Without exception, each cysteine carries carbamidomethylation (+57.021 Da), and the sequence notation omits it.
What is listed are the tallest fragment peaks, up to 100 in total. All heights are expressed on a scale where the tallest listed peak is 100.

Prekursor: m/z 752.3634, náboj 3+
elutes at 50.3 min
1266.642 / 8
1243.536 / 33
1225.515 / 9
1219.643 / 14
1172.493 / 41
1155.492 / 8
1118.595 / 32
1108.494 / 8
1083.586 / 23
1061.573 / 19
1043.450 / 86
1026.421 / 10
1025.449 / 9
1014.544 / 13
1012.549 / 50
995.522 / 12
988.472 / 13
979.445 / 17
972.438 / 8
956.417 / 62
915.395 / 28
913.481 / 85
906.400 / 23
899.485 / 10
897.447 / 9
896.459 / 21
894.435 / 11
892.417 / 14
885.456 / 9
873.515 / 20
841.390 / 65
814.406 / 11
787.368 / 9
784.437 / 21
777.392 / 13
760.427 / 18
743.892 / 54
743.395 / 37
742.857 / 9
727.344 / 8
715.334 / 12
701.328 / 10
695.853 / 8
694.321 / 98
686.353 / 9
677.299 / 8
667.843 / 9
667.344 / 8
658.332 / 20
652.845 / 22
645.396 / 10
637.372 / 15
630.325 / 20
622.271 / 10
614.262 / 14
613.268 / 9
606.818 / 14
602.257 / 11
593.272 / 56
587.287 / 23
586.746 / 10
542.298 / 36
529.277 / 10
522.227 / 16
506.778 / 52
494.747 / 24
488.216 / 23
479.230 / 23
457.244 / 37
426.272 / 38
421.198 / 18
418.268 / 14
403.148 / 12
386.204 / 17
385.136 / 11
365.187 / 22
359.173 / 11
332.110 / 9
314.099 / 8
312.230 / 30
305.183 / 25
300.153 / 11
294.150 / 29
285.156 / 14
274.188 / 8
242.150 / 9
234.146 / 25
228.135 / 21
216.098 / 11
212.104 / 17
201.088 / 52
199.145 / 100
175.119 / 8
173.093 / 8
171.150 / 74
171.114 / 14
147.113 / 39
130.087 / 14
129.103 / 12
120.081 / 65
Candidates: {"VVINPNFEVAESDFTNNAM(ox)K": "confident"}
Precursor mass error: +4.8 ppm
Explained intensity: 66%
Cleavages seen: 17 of 19
Protein: Lysyl oxidase homolog 3 (LOXL3, P58215)
Residues: 693-712
Protein's organism: Homo sapiens
Measured neutral mass: 2254.068 Da
Matched peaks:
imm(F) 120.081
y1-H2O 129.103
y1-NH3 130.087
y1 147.113
int. VA 171.114
a2 171.150
int. AE-CO 173.093
b2 199.145
int. AE 201.088
int. NP 212.104
int. TN 216.098
int. IN 228.135
y2 294.150
b3 312.230
int. ESD-H2O 314.099
int. ESD 332.110
int. PNF 359.173
y3 365.187
int. AESD 403.148
y7++ 421.198
b4 426.272
y4 479.230
int. PNFE 488.216
y9++ 522.227
y5-CH4SO 529.277
y10++ 586.746
int. PNFEV 587.287
y5 593.272
y11-H2O++ 613.268
y11++ 622.271
y6-CH4SO 630.325
b6 637.372
y6-NH3 677.299
y6 694.321
y7-CH4SO 777.392
b7 784.437
y7 841.390
y8-CH4SO 892.417
b8-NH3 896.459
y16-H2O++ 906.400
b8 913.481
y8 956.417
y17++ 972.438
y9-CH4SO 979.445
b9-NH3 995.522
b9 1012.549
y9-H2O 1025.449
y9-NH3 1026.421
y9 1043.450
b10 1083.586
y10-CH4SO 1108.494
y10 1172.493
y11-H2O 1225.515
y11 1243.536

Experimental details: The sample was sourced from Homo sapiens. The data were collected using HCD fragmentation.